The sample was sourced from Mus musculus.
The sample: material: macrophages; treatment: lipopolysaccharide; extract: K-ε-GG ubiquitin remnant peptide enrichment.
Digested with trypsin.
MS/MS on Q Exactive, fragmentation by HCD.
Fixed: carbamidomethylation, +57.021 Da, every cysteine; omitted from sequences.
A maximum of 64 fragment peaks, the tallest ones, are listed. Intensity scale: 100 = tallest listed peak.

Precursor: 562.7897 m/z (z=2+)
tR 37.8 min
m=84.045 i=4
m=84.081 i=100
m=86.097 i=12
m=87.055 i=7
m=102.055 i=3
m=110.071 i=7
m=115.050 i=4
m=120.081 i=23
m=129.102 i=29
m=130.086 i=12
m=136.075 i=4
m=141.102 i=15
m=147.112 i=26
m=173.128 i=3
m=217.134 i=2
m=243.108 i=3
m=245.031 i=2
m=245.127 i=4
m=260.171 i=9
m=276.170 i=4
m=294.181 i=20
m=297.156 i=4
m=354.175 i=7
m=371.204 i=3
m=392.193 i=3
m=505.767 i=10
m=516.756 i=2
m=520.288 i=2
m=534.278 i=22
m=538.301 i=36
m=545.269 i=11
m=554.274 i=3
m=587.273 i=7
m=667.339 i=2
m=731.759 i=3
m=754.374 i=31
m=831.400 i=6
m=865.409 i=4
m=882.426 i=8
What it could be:
  K[+114.0429]QSEPFFK, 99%
Mods: a diglycine remnant of ubiquitin on K1; Formula: C52H77N13O15; Precursor error: -1.2 ppm; Share of listed intensity explained: 74%; Cleavages seen: 6 of 7; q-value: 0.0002; Residues the ladder does not order: P5-F6
Assignments: [(147.112, "y1"), (294.181, "y2"), (538.301, "y4"), (667.339, "y5"), (754.374, "y6"), (882.426, "y7"), (371.204, "b2"), (587.273, "b4"), (831.400, "b6"), (129.102, "y1-18"), (130.086, "y1-17"), (276.170, "y2-18"), (520.288, "y4-18"), (865.409, "y7-17"), (354.175, "b2-17"), (554.274, "parent-17(2+)"), (217.134, "int PF-28"), (245.127, "int PF"), (392.193, "int PFF"), (84.045, "E-18 immonium"), (84.081, "K-17 immonium"), (102.055, "E immonium"), (120.081, "F immonium")]